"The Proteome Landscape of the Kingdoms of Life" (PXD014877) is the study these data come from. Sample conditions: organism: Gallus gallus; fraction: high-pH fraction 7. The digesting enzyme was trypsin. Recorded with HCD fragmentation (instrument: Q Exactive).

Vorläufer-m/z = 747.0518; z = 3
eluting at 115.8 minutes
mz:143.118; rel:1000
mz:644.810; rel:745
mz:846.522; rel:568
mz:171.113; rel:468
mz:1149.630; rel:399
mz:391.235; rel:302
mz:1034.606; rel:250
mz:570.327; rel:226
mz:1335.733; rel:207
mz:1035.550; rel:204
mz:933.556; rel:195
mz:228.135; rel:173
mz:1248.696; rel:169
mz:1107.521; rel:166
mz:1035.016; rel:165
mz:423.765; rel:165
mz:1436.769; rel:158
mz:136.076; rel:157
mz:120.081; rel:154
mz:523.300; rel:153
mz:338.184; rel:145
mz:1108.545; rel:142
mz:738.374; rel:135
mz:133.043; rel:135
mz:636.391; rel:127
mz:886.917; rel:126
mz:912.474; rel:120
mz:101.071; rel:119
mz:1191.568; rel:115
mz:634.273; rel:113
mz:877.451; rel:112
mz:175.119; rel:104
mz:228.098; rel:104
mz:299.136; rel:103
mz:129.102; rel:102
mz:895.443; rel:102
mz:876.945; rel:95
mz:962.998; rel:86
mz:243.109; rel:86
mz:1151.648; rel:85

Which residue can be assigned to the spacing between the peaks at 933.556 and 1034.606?
The step is 101.050; threonine (T) has residue mass 101.048 and matches it.

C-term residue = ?
That is arginine (R).

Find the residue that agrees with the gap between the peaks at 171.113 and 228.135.
Gap of 57.022 observed, consistent with residue mass 57.021 for glycine (G).

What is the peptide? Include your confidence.
1. AVGSTAGMQTSVDTSPLLK[Carbamidomethyl]YR (90%)

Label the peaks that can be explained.
imm Q	101.071
imm Y	136.076
a2	143.118
b2	171.113
y1	175.119
b3	228.135
y2	338.184
y6++	423.765
y3	523.300
y4	636.391
y6	846.522
y15++	876.945
y15++ isotope	877.451
y16++	912.474
y7	933.556
y17++	962.998
y8	1034.606
y19++	1035.016
y9	1149.630
y10	1248.696
y11	1335.733
y12	1436.769